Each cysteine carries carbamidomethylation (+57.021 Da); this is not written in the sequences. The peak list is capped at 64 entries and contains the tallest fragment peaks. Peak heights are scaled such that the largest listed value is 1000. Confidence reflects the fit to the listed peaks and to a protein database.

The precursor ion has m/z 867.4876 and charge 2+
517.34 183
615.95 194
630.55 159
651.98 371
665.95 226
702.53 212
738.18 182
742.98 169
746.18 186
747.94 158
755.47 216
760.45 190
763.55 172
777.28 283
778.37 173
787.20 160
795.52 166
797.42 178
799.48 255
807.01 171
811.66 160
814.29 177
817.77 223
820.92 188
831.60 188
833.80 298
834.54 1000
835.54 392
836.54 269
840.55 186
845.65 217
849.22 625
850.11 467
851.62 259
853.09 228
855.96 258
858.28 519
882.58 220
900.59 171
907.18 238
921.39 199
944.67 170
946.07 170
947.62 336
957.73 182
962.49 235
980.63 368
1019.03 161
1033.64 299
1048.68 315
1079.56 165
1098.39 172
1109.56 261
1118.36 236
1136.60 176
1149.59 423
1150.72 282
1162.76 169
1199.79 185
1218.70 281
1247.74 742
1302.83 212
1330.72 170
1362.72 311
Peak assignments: 517.34 -> y4+, 630.55 -> y5+ +L, 834.54 -> y7+ +GF, 947.62 -> y8+ +I, 1048.68 -> y9+ +T, 1149.59 -> y10+ +T, 900.59 -> b8+, 957.73 -> b9+ +G, 1330.72 -> b12+ +FLL, 882.58 -> b8-H2O+, 1199.79 -> b11-H2O+, 1302.83 -> a12+, 760.45 -> y6-NH3+ or y13++, 858.28 -> parent-H2O++, 835.54 -> y7+ isotope, 1150.72 -> y10+ isotope
Best match: LTEQLTTIGFLLEQK, 99%
Elemental formula: C79H132N18O25; Calculated mass: 1732.9611 Da; Intensity explained: 30%; From protein: CBM20 domain-containing protein (KP509_04G019300, A0A8T2UUW0); Protein positions: 1131-1145; Protein's organism: Ceratopteris richardii; Precursor neutral mass: 1732.961 Da

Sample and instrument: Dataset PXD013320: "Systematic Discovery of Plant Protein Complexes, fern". The sample was sourced from Ceratopteris richardii. Sample conditions: run type: fraction series; material: frond extract; extract: native extract, size exclusion chromatography. Protease used: trypsin. The instrument was Orbitrap Fusion. MS2 resolution: low (0.5 m/z tolerance).